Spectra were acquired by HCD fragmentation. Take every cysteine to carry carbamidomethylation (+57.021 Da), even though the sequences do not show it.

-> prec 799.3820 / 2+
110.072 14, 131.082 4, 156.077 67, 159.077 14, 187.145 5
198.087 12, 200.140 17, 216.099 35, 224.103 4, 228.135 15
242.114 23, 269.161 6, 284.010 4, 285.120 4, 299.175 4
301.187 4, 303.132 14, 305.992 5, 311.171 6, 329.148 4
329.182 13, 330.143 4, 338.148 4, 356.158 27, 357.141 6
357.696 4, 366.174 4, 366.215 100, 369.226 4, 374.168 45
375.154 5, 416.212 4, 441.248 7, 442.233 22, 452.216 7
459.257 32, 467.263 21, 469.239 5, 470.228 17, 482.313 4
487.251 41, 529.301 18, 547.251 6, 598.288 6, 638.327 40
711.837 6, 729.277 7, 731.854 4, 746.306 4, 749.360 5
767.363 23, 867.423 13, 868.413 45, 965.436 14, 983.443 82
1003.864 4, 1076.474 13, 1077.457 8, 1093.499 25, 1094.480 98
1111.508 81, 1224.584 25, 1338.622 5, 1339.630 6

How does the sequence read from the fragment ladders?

The precursor at m/z 799.3820 with charge 2+ has a neutral mass of 1596.749 Da.

The y-ion series, read from the C-terminus, with a start of 19.018 (water plus a proton):
y1 156.077: +137.059 = H
y2 269.161: +113.084 = L/I
y3 366.215: +97.054 = P
y4 467.263: +101.048 = T
y6 638.327: +171.064 = possibly G + N (order not shown)
y7 767.363: +129.036 = E
y8 868.413: +101.050 = T
y9 983.443: +115.030 = D
y10 1111.508: +128.065 = Q
y11 1224.584: +113.076 = L/I
y12 1338.622: +114.038 = N
Last y ion to whole peptide (MH+): 259.13 = possibly K + M (order not shown)

b series | from N-terminus | start H+ (1.007):
b2 159.077: +158.070 = possibly A + S, or G + T (order not shown)
b4 374.168: +215.091 = possibly N + T, or Q + S (order not shown)
b5 487.251: +113.083 = L/I

Across the two ladders, b 159.077 to the complement of y 1338.622: 101.06 = T

Sequence with mass gaps: [158.070 Da]TNLQDTE[171.064 Da]TPLH. Each L may be isoleucine.

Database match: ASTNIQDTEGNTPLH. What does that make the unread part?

Gap 158.070 -> AS (158.069)
Gap 171.064 -> GN (171.064)
Peptide mass: 1596.738 Da (calculated).

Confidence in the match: 99%
Fragment ions:
110.07  imm. H
131.08  a2
156.08  y1
159.08  b2
198.09  int(TN-H2O)
200.14  int(NI-CO)
216.10  int(TN)
228.14  int(NI)
242.11  b3-H2O
269.16  y2
285.12  int(STN-H2O)
303.13  int(STN)
311.17  int(TNI-H2O)
329.18  int(TNI)
356.16  b4-H2O
357.14  b4-NH3
366.22  y3
374.17  b4
416.21  int(STNI)
459.26  a5
467.26  y4
469.24  b5-H2O
470.23  b5-NH3
487.25  b5
547.25  y10-H2O 2+
598.29  b6-NH3
638.33  y6
711.84  y13-NH3 2+
749.36  y7-H2O
767.36  y7
868.41  y8
965.44  y9-H2O
983.44  y9
1093.50  y10-H2O
1094.48  y10-NH3
1111.51  y10
1224.58  y11
1338.62  y12
1339.63  y12 13C